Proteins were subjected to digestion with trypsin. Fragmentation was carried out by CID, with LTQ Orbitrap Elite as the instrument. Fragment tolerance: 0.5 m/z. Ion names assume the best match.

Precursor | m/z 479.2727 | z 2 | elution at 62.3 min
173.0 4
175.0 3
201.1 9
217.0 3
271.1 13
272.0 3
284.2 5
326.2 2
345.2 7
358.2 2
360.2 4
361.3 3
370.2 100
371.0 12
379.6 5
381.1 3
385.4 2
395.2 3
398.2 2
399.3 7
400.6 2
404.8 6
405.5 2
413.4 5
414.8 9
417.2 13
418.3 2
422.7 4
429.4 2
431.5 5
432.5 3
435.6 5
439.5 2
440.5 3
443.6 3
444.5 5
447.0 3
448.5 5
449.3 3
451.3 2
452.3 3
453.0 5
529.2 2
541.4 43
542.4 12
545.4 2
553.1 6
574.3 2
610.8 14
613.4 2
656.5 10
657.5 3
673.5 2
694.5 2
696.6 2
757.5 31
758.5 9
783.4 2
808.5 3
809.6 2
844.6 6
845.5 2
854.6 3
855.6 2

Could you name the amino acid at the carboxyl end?
It is arginine (R).

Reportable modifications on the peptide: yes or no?
None.

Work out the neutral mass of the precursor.
From (m/z − 1.00728) × 2 we get 956.531 Da.

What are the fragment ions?
b2 at 201.1; y5^2 or y2-NH3 at 271.1; b3-H2O at 284.2; y3 at 345.2; y7-H2O^2 at 370.2; b4-H2O at 399.3; b4 at 417.2; b4+i at 418.3; y4 at 444.5; y5 at 541.4; y5+i at 542.4; b6 at 613.4; y6 at 656.5; y6+i at 657.5; y7 at 757.5; y7+i at 758.5; b8 at 783.4; y8 at 844.6; y8+i at 845.5

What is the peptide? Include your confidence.
1) LSTDPVGIR (prob. 0.99)